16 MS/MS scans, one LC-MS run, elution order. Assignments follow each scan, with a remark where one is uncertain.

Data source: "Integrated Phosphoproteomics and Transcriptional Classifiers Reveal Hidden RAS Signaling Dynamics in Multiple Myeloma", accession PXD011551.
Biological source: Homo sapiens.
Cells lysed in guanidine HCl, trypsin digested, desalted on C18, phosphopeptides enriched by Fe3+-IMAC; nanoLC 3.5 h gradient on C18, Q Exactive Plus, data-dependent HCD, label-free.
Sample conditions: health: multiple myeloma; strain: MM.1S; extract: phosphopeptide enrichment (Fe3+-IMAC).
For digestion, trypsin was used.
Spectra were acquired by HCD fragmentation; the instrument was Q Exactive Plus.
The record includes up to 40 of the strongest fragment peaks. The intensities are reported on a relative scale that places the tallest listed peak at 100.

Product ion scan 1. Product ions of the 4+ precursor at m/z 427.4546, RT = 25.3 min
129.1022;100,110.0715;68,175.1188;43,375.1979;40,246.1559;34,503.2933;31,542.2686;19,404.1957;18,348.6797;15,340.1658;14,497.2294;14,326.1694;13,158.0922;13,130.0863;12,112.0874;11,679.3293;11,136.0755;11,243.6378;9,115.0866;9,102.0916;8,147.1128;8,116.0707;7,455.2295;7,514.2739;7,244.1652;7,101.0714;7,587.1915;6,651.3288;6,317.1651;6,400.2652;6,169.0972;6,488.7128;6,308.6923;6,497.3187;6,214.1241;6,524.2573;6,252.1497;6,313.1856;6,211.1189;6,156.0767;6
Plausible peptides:
1) RS(+79.97)ASASHQADIKEAR (50%)
2) RSAS(+79.97)ASHQADIKEAR (30%)
3) RSASAS(+79.97)HQADIKEAR (20%)
Ion assignments (best match):
* 175.12 = y1
* 246.16 = y2
* 375.20 = y3
* 503.29 = y4
* 252.15 = y4^2
* 308.69 = y5^2
* 158.09 = y1-NH3
* 243.64 = y4-NH3^2
* 542.27 = b6-H3PO4
* 679.33 = b7-H3PO4
* 340.17 = b7-H3PO4^2
* 404.20 = b8-H3PO4^2
* 497.23 = b10-H3PO4^2
* 101.07 = imm. Q
* 110.07 = imm. H
* 112.09 = imm. R-NH3

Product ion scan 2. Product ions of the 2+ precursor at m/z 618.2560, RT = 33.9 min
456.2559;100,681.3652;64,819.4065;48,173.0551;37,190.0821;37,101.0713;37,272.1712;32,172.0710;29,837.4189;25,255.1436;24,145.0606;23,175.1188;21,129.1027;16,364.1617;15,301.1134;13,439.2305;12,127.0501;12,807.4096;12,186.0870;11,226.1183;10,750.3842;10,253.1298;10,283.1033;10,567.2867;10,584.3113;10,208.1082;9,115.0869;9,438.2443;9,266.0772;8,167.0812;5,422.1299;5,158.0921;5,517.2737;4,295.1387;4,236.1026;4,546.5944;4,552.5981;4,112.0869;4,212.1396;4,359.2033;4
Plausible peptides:
1) DGQSS(+79.97)PQPSPR (85%)
2) DGQS(+79.97)SPQPSPR (10%)
Ion assignments (best match):
* 175.12 = y1
* 272.17 = y2
* 359.20 = y3
* 456.26 = y4
* 584.31 = y5
* 681.37 = y6
* 173.06 = b2
* 301.11 = b3
* 158.09 = y1-NH3
* 255.14 = y2-NH3
* 438.24 = y4-H2O
* 439.23 = y4-NH3
* 567.29 = y5-NH3
* 750.38 = y7-H3PO4
* 837.42 = y8-H3PO4
* 283.10 = b3-H2O
* 145.06 = a2
* 186.09 = int GQ
* 226.12 = int PQ
* 101.07 = imm. Q
* 112.09 = imm. R-NH3

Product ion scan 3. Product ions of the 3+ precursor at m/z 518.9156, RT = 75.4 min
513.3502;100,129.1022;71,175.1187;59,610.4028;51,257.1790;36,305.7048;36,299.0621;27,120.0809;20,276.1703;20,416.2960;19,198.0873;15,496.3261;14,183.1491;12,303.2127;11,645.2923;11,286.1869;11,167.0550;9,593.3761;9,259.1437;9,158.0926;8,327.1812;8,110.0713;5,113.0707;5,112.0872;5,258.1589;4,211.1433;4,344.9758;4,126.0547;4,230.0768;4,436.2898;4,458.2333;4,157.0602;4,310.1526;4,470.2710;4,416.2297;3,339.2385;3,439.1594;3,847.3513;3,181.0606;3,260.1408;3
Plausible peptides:
1) KFS(+79.97)AGGDSDPPLKR (90%)
2) KFSAGGDS(+79.97)DPPLKR (5%)
Ion assignments (best match):
* 175.12 = y1
* 303.21 = y2
* 416.30 = y3
* 513.35 = y4
* 257.18 = y4^2
* 610.40 = y5
* 305.70 = y5^2
* 276.17 = b2
* 158.09 = y1-NH3
* 286.19 = y2-NH3
* 496.33 = y4-NH3
* 593.38 = y5-NH3
* 258.16 = b2-H2O
* 259.14 = b2-NH3
* 416.23 = b4-H3PO4
* 645.29 = b7-H3PO4
* 847.35 = b9-H3PO4
* 183.15 = int PL-CO
* 211.14 = int PL
* 230.08 = int GGD
* 339.24 = int PLK
* 436.29 = int PPLK
* 112.09 = imm. R-NH3
* 120.08 = imm. F

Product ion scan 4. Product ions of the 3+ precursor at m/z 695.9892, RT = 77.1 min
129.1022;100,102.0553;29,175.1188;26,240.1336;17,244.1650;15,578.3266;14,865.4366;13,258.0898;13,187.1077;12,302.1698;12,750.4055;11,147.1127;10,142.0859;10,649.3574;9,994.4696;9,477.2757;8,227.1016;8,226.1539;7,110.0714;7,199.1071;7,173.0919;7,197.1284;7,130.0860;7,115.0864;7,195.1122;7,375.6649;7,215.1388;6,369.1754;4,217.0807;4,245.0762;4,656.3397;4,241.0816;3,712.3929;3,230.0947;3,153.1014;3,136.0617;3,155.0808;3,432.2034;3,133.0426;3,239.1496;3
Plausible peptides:
1) IPC(+57.02)KSS(+79.97)PELEDTATSSKR (60%)
2) IPC(+57.02)KS(+79.97)SPELEDTATSSKR (25%)
Ion assignments (best match):
* 175.12 = y1
* 477.28 = y4
* 578.33 = y5
* 649.36 = y6
* 750.41 = y7
* 865.44 = y8
* 994.47 = y9
* 102.06 = imm. E
* 133.04 = imm. C(cam)

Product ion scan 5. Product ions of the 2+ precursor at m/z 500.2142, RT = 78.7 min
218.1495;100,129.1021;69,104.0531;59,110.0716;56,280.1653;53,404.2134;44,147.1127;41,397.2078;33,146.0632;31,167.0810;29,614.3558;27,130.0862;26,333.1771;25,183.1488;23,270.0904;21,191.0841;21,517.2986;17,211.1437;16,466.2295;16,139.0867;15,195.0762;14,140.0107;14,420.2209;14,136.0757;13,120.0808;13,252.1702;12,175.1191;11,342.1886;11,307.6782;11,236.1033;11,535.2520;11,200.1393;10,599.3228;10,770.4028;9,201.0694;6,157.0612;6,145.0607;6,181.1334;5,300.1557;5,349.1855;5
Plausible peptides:
1) MSS(+79.97)PLADAK (75%)
2) MS(+79.97)SPLADAK (20%)
Ion assignments (best match):
* 147.11 = y1
* 218.15 = y2
* 333.18 = y3
* 404.21 = y4
* 517.30 = y5
* 614.36 = y6
* 307.68 = y6^2
* 129.10 = y1-H2O
* 130.09 = y1-NH3
* 200.14 = y2-H2O
* 342.19 = y7-H3PO4^2
* 770.40 = y8-H3PO4
* 201.07 = b2-H2O
* 191.08 = a2
* 183.15 = int PL-CO
* 211.14 = int PL
* 300.16 = int LAD
* 397.21 = int PLAD
* 104.05 = imm. M

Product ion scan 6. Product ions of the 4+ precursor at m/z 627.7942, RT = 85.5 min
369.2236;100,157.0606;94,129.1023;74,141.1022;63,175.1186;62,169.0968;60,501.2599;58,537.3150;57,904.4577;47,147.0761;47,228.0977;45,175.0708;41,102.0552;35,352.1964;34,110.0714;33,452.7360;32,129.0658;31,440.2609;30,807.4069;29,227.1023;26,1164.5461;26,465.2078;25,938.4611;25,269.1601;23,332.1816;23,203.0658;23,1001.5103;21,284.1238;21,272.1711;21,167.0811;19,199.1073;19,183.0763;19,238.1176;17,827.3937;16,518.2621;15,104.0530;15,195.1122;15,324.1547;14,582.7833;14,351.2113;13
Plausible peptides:
1) SSAPADSERGPKPEPPGSGS(+79.97)PAPPR (85%)
2) other (15%)
Ion assignments:
* 175.12 = y1
* 272.17 = y2
* 369.22 = y3
* 440.26 = y4
* 537.32 = y5
* 269.16 = y5^2
* 175.07 = b2
* 351.21 = y3-H2O
* 352.20 = y3-NH3
* 332.18 = y7-H3PO4^2
* 807.41 = y9-H3PO4
* 904.46 = y10-H3PO4
* 452.74 = y10-H3PO4^2
* 1001.51 = y11-H3PO4
* 501.26 = y11-H3PO4^2
* 157.06 = b2-H2O
* 228.10 = b3-H2O
* 147.08 = a2
* 141.10 = int AP-CO
* 169.10 = int AP
* 195.11 = int PP
* 199.11 = int PE-CO
* 203.07 = int DS
* 227.10 = int PE
* 284.12 = int PAD
* 324.15 = int PEP
* 102.06 = imm. E

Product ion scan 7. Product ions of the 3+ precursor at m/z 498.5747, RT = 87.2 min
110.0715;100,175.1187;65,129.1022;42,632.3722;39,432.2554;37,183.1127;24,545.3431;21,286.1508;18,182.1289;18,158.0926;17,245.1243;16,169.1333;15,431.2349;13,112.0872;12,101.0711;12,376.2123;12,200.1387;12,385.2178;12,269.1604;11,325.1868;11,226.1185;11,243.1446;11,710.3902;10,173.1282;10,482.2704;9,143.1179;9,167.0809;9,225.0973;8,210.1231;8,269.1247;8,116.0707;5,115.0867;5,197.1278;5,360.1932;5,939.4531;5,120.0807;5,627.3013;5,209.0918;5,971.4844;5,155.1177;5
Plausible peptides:
1) KNS(+79.97)LSDHSLGISR (80%)
2) KNSLS(+79.97)DHSLGISR (15%)
Ion assignments (best match):
* 175.12 = y1
* 432.26 = y4
* 545.34 = y5
* 632.37 = y6
* 385.22 = y7^2
* 971.48 = y9
* 243.14 = b2
* 158.09 = y1-NH3
* 245.12 = y2-NH3
* 376.21 = y7-H2O^2
* 226.12 = b2-NH3
* 627.30 = b6-H3PO4
* 225.10 = int HS
* 110.07 = imm. H
* 112.09 = imm. R-NH3

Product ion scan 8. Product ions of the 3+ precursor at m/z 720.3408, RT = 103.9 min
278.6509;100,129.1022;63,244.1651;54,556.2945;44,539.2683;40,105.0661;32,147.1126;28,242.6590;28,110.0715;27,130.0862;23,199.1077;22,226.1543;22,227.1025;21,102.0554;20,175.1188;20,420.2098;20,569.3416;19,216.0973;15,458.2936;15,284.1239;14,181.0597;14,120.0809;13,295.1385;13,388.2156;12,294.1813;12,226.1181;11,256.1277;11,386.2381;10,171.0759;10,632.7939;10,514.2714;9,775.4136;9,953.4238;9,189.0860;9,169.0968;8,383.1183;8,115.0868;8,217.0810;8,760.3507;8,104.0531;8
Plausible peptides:
1) RRAGDPGEMPQS(+79.97)PTGLGQPK (90%)
Ion assignments:
* 147.11 = y1
* 244.17 = y2
* 556.29 = b5
* 278.65 = b5^2
* 420.21 = b8^2
* 129.10 = y1-H2O
* 130.09 = y1-NH3
* 226.15 = y2-H2O
* 539.27 = b5-NH3
* 953.42 = b9-NH3
* 632.79 = b12-H3PO4^2
* 760.35 = b15-H3PO4^2
* 199.11 = int PT
* 226.12 = int PQ
* 256.13 = int PTG
* 284.12 = int PGE
* 102.06 = imm. E
* 104.05 = imm. M

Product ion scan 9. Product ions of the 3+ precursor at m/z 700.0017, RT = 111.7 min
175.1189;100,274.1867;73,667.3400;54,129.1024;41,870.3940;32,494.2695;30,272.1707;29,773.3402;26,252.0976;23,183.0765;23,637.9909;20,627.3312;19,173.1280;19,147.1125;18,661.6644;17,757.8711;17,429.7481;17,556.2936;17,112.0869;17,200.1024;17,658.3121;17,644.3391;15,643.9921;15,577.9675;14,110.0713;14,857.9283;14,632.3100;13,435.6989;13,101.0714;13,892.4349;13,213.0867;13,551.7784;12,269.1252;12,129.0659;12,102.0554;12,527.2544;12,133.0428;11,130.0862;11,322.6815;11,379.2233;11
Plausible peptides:
1) AQS(+79.97)SLC(+57.02)LRDETLAGGQRR (60%)
2) AQSS(+79.97)LC(+57.02)LRDETLAGGQRR (30%)
Ion assignments (best match):
* 175.12 = y1
* 322.68 = y6^2
* 379.22 = y7^2
* 429.75 = y8^2
* 494.27 = y9^2
* 551.78 = y10^2
* 577.97 = y15^3
* 200.10 = b2
* 556.29 = y5-NH3
* 627.33 = y6-NH3
* 757.87 = y13-NH3^2
* 857.93 = y15-NH3^2
* 183.08 = b2-NH3
* 269.13 = b3-H3PO4
* 667.34 = prec-H3PO4^3
* 129.07 = int AG
* 101.07 = imm. Q
* 102.06 = imm. E
* 112.09 = imm. R-NH3
* 133.04 = imm. C(cam)

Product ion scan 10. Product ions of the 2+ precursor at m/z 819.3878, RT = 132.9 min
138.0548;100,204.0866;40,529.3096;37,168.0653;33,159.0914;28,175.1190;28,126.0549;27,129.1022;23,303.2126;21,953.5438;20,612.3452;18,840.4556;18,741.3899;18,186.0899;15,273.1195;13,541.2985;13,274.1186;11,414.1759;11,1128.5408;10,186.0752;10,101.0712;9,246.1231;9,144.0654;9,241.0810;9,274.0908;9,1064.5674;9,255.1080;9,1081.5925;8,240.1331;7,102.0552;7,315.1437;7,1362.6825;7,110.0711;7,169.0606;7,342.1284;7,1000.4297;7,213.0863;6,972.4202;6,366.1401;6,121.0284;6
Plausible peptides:
1) ANSWQLVET(+79.97)PEKR (99%)
Ion assignments:
* 175.12 = y1
* 303.21 = y2
* 529.31 = y4
* 186.09 = b2
* 273.12 = b3
* 612.35 = y5-H3PO4
* 741.39 = y6-H3PO4
* 840.46 = y7-H3PO4
* 953.54 = y8-H3PO4
* 1081.59 = y9-H3PO4
* 541.30 = y9-H3PO4^2
* 169.06 = b2-NH3
* 255.11 = b3-H2O
* 101.07 = imm. Q
* 102.06 = imm. E
* 159.09 = imm. W

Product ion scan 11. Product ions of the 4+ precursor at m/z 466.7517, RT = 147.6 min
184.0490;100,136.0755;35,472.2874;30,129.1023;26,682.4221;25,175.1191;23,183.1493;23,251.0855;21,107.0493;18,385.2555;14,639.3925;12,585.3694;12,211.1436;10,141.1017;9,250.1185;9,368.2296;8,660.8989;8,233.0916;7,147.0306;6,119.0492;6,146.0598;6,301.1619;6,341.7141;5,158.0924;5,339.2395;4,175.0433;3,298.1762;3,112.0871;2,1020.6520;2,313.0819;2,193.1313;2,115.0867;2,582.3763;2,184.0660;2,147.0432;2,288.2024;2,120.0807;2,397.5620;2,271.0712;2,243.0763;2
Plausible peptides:
1) NYS(+79.97)VGSRPLKPLSPLR (60%)
2) NY(+79.97)SVGSRPLKPLSPLR (30%)
Ion assignments (best match):
* 175.12 = y1
* 288.20 = y2
* 385.26 = y3
* 193.13 = y3^2
* 472.29 = y4
* 585.37 = y5
* 682.42 = y6
* 341.71 = y6^2
* 1020.65 = y9
* 660.90 = y12^2
* 158.09 = y1-NH3
* 368.23 = y3-NH3
* 250.12 = a2
* 298.18 = int PLS
* 301.16 = int GSR
* 339.24 = int PLK
* 112.09 = imm. R-NH3
* 136.08 = imm. Y

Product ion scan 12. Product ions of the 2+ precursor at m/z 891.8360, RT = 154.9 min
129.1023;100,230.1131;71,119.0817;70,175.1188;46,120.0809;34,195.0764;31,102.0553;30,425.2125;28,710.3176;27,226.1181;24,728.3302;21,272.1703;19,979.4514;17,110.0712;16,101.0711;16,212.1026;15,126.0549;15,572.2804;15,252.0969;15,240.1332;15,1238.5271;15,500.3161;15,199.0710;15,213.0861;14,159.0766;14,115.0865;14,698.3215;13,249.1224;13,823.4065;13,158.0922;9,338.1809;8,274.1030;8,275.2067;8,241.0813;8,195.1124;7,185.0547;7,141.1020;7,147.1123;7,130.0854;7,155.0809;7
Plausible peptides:
1) TQTGDS(+79.97)SSISS(+79.97)FSYR (20%)
2) TQTGDS(+79.97)SSIS(+79.97)SFSYR (20%)
3) TQT(+79.97)GDSSSISS(+79.97)FSYR (15%)
4) TQT(+79.97)GDSSSIS(+79.97)SFSYR (10%)
5) other (35%)
Ion assignments (best match):
* 175.12 = y1
* 338.18 = y2
* 425.21 = y3
* 572.28 = y4
* 230.11 = b2
* 158.09 = y1-NH3
* 728.33 = y6-H3PO4
* 212.10 = b2-H2O
* 213.09 = b2-NH3
* 274.10 = int TGD
* 101.07 = imm. Q
* 120.08 = imm. F

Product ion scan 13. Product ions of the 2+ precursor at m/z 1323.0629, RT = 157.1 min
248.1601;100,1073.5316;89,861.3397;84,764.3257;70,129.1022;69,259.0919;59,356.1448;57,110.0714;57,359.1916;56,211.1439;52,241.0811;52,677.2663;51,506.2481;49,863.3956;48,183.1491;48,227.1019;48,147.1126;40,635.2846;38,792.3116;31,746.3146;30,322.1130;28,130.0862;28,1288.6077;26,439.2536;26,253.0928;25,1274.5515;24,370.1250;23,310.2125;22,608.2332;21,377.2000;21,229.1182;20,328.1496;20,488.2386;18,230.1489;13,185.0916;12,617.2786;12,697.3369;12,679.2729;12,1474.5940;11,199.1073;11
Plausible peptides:
1) (+42.01)-AAPEEHDS(+79.97)PTEASQPIVEEEETK (85%)
2) (+42.01)-AAPEEHDSPT(+79.97)EASQPIVEEEETK (10%)
Ion assignments (best match):
* 147.11 = y1
* 248.16 = y2
* 377.20 = y3
* 506.25 = y4
* 635.28 = y5
* 764.33 = y6
* 863.40 = y7
* 1073.53 = y9
* 1288.61 = y11
* 185.09 = b2
* 792.31 = b7
* 129.10 = y1-H2O
* 130.09 = y1-NH3
* 230.15 = y2-H2O
* 359.19 = y3-H2O
* 488.24 = y4-H2O
* 617.28 = y5-H2O
* 746.31 = y6-H2O
* 861.34 = b8-H3PO4
* 1474.59 = b14-H3PO4
* 183.15 = int PI-CO
* 199.11 = int PT
* 211.14 = int PI
* 227.10 = int PE
* 229.12 = int VE
* 241.08 = int EE-H2O
* 253.09 = int HD
* 259.09 = int EE
* 310.21 = int PIV
* 328.15 = int PTE
* 356.14 = int PEE
* 439.25 = int PIVE
* 697.34 = int PIVEEE
* 110.07 = imm. H

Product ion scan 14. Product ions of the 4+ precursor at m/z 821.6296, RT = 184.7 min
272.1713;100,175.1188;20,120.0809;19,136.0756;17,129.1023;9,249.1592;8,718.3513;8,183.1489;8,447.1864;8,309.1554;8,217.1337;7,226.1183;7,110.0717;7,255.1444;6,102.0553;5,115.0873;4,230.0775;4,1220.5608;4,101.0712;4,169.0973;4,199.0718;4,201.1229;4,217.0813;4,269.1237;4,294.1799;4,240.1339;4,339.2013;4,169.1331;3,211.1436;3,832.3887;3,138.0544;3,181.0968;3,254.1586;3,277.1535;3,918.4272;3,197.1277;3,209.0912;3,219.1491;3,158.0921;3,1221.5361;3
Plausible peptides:
1) GSLSTTSHFSSQPQT(+79.97)PIQGTSELNPFSDPR (30%)
2) GSLSTTSHFSSQPQTPIQGTS(+79.97)ELNPFSDPR (20%)
3) GSLSTTSHFSSQPQTPIQGT(+79.97)SELNPFSDPR (10%)
4) other (40%)
Ion assignments (best match):
* 175.12 = y1
* 272.17 = y2
* 718.35 = y6
* 832.39 = y7
* 918.43 = b9
* 1220.56 = b12
* 158.09 = y1-NH3
* 254.16 = y2-H2O
* 255.14 = y2-NH3
* 240.13 = b3-H2O
* 183.15 = int PI-CO
* 199.07 = int SE-H2O
* 201.12 = int SL
* 211.14 = int PI
* 217.08 = int SE
* 226.12 = int QP
* 339.20 = int PIQ
* 447.19 = int PFSD
* 101.07 = imm. Q
* 102.06 = imm. E
* 110.07 = imm. H
* 120.08 = imm. F

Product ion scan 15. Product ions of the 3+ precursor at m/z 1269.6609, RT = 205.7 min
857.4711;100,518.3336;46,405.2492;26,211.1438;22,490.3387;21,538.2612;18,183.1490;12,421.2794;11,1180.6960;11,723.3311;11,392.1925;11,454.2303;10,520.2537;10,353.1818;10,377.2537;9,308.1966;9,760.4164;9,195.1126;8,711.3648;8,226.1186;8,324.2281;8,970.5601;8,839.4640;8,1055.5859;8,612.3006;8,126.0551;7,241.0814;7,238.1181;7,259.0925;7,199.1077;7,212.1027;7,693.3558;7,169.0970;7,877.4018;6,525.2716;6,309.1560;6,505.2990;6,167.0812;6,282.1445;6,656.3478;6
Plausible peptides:
1) AS(+79.97)PATQPPPLLPPSATGPDATVGGPAPTPLLPPSATASVK (30%)
2) ASPATQPPPLLPPSATGPDATVGGPAPT(+79.97)PLLPPSATASVK (20%)
3) other (50%)
Ion assignments (best match):
* 505.30 = y5
* 760.42 = y8
* 857.47 = y9
* 970.56 = y10
* 1180.70 = y12
* 839.46 = y9-H2O
* 238.12 = b3-H3PO4
* 309.16 = b4-H3PO4
* 538.26 = b6-H3PO4
* 1055.59 = b11-H3PO4
* 212.10 = int GGP
* 226.12 = int GPA
* 282.14 = int PPS
* 308.20 = int PPL
* 324.23 = int PLL
* 353.18 = int PPSA
* 405.25 = int PPPL
* 421.28 = int PPLL
* 454.23 = int PPSAT
* 518.33 = int PPPLL
* 525.27 = int PPSATA

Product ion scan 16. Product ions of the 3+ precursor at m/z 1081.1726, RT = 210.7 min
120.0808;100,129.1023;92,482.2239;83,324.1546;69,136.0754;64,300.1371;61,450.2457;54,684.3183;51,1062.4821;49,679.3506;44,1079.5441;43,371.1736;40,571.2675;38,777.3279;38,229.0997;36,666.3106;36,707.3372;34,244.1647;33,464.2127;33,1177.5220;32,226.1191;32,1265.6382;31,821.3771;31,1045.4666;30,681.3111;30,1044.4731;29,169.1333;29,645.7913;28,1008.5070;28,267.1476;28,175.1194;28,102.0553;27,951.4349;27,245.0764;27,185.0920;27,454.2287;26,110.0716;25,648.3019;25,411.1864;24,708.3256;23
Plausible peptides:
1) TTPPESAPQNGPSPMAALMSVADTLGTAHS(+79.97)PK (60%)
2) other (40%)
Ion assignments:
* 244.16 = y2
* 777.33 = y7
* 1177.52 = y11
* 684.32 = b7
* 129.10 = y1-H2O
* 450.25 = y4-H3PO4
* 679.35 = y7-H3PO4
* 1008.51 = y10-H3PO4
* 1079.54 = y11-H3PO4
* 1265.64 = y13-H3PO4
* 185.09 = b2-H2O
* 666.31 = b7-H2O
* 1062.48 = b11-H2O
* 300.14 = int PMA
* 324.15 = int PPE
* 371.17 = int PMAA
* 411.19 = int PPES
* 482.22 = int PPESA
* 102.06 = imm. E
* 110.07 = imm. H